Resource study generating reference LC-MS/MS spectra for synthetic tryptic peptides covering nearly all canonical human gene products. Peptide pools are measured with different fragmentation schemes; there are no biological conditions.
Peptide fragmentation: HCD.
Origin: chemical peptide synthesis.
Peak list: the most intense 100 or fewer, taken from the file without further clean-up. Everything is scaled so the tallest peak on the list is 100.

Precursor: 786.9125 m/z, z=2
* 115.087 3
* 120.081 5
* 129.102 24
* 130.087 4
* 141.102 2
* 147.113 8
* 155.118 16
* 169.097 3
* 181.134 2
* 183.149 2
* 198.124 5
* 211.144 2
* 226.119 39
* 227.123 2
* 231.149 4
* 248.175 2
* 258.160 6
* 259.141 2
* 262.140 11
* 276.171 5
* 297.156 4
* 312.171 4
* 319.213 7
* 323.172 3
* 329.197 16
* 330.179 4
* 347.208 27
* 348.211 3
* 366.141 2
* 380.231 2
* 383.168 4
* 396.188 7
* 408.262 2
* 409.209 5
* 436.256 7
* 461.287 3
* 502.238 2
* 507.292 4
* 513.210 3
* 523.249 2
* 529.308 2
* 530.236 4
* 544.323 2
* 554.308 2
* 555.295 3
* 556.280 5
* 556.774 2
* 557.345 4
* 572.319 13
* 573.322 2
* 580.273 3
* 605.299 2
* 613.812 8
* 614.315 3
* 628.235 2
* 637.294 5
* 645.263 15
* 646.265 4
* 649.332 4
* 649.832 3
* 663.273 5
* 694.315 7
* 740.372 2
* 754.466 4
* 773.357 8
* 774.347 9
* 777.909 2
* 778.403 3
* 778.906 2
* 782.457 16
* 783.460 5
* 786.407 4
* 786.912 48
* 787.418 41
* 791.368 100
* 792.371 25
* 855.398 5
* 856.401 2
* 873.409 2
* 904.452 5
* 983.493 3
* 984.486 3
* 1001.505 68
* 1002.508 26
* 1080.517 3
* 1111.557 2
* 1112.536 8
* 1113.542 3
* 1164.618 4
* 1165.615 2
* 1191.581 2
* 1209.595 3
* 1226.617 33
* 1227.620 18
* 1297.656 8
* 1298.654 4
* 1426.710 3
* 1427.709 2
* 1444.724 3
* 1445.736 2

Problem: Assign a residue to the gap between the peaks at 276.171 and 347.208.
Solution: Peak-to-peak difference 71.037; matches alanine (A), residue mass 71.037.

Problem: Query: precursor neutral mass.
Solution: Subtract 1.00728 from the m/z and multiply the result by 2: 1571.810 Da.

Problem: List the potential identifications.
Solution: KFAPQPLPGGGNFDK
Confidence: almost certain, 99%

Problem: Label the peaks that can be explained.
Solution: 791.368 y8 | 1001.505 y10 | 786.912 precursor^2+ | 787.418 precursor^2+ iso1 | 226.119 internal-PQ | 1226.617 y12 | 347.208 b3 | 1002.508 y10 iso1 | 792.371 y8 iso1 | 129.102 y1-H2O | 1227.620 y12 iso1 | 329.197 b3-H2O | 782.457 b7 | 572.319 b5 | 262.140 y2 | 774.347 y8-NH3 | 147.113 y1 | 613.812 y12^2+ | 773.357 y8-H2O | 1112.536 y11-NH3 | 1297.656 y13 | 436.256 internal-PQPL | 319.213 a3 | 694.315 y7 | 396.188 y8^2+ | 258.160 b2-H2O | 276.171 b2 | 904.452 y9 | 198.124 internal-PQ-CO | 409.209 y3 | 783.460 b7 iso1 | 637.294 y6 | 556.280 y11-H2O^2+ | 120.081 Imm-F | 297.156 internal-APQ | 649.332 y13^2+ | 383.168 internal-PGGGN | 130.087 y1-NH3 | 330.179 b3-NH3 | 530.236 internal-PGGGNF | 754.466 a7 | 1298.654 y13 iso1 | 1164.618 b12 | 778.403 precursor-NH3^2+ | 614.315 y12^2+ iso1 | 984.486 y10-NH3 | 1113.542 y11-NH3 iso1 | 649.832 y13^2+ iso1 | 348.211 b3 iso1 | 580.273 y5 | 983.493 y10-H2O | 1444.724 y14 | 1426.710 b14 | 169.097 internal-AP | 555.295 b5-NH3 | 323.172 internal-PQP | 1209.595 y12-NH3 | 605.299 y12-NH3^2+ | 227.123 internal-PQ iso1 | 544.323 a5 | 211.144 internal-PL | 1427.709 b14 iso1 | 573.322 b5 iso1 | 778.906 precursor-NH3^2+ iso1 | 1445.736 y14 iso1 | 183.149 internal-PL-CO | 259.141 b2-NH3 | 554.308 b5-H2O | 523.249 y4 | 1111.557 y11-H2O | 777.909 precursor-H2O^2+ | 556.774 y11-NH3^2+ | 141.102 internal-AP-CO | 1165.615 b12 iso1 | 248.175 a2

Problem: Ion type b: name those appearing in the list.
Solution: b2, b3, b5, b7, b12 and b14.